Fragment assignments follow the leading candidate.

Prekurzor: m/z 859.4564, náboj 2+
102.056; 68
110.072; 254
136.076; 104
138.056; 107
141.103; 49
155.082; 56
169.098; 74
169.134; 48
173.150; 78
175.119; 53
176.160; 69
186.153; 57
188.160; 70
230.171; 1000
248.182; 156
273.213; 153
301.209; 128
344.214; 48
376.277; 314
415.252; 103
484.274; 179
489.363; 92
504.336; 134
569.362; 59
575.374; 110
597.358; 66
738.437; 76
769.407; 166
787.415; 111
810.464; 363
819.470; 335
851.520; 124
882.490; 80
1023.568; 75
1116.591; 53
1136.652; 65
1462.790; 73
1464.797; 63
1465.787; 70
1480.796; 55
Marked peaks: 376.277 = y1, 504.336 = y2, 575.374 = y3, 738.437 = y4, 851.520 = y5, 1023.568 = y7, 1136.652 = y8, 301.209 = b1, 415.252 = b2, 484.274 = b3-H3PO4, 597.358 = b4-H3PO4, 769.407 = b6-H3PO4, 882.490 = b7-H3PO4, 1116.591 = b9-H3PO4, 273.213 = a1, 810.464 = precursor-H3PO4^2, 136.076 = immonium Y, 230.171 = whole tag
Best hit: (+229.16)-ANS(+79.97)LGDLYAQK(+229.16) (99%)
Monoisotopic mass: 1716.8853 Da | Share of listed intensity explained: 62% | Bond coverage: 9 of 10 | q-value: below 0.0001 | Protein: Rho guanine nucleotide exchange factor TIAM1 (Tiam1, Q60610) | Residues: 229-239 | Protein's organism: Mus musculus | Measured neutral mass: 1716.898 Da | Stretches of unproven order: G5-D6

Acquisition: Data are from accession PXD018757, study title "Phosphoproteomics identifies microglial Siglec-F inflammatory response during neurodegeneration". This one is from Mus musculus. Sample conditions: method: TMT labelled, phosphopeptide enrichment, LC-MS/MS. The enzyme used for digestion was trypsin. Ion dissociation was performed by HCD.